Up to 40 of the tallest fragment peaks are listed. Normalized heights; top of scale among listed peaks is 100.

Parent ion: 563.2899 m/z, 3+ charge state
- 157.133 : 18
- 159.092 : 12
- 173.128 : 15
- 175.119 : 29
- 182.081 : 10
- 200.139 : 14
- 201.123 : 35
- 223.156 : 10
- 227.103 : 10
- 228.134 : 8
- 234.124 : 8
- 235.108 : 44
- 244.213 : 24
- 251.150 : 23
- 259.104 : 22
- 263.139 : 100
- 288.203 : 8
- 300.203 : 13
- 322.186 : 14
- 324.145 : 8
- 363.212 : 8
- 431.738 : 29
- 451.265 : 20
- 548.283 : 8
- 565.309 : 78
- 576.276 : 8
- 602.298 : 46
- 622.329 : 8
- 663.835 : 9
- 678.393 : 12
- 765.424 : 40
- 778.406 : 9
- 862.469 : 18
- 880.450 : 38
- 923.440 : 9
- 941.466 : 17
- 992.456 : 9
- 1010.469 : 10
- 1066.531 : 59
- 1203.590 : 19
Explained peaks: 175.119 y(1) | 288.203 y(2) | 451.265 y(3) | 565.309 y(4) | 678.393 y(5) | 765.424 y(6) | 880.450 y(7) | 1066.531 y(8) | 1203.590 y(9) | 602.298 y(9)(2+) | 259.104 b(3) | 622.329 b(6) | 923.440 b(8) | 1010.469 b(9) | 548.283 y(4)-NH3 | 992.456 b(9)-H2O | 173.128 internal SI-CO | 200.139 internal NI-CO | 201.123 internal SI | 223.156 internal LH-CO | 228.134 internal NI | 251.150 internal LH | 324.145 internal HW | 159.092 imm(W)
Candidates, best first:
1. SGNILHWDSINYLR, probability 0.99
Modifications: none
Chemical formula: C76H114N22O22
Calculated mass: 1686.8478 Da
Precursor mass error: +0.0 ppm
Matched intensity: 61%
Protein match: ATP-dependent 6-phosphofructokinase (PPi-PFK, Q27651)
Location: 325-338
Neutral mass: 1686.848 Da

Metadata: The biological source of the sample is Entamoeba histolytica HM-1:IMSS. Experimental condition: strain: HM-1:IMSS; material: trophozoites; genotype: empty vector (pEhEx-HA mock); treatment: DSP crosslinking; medium: BIS medium; extract: anti-HA co-immunoprecipitation eluate. The digestion used trypsin. Instrument of acquisition: Orbitrap Fusion Lumos.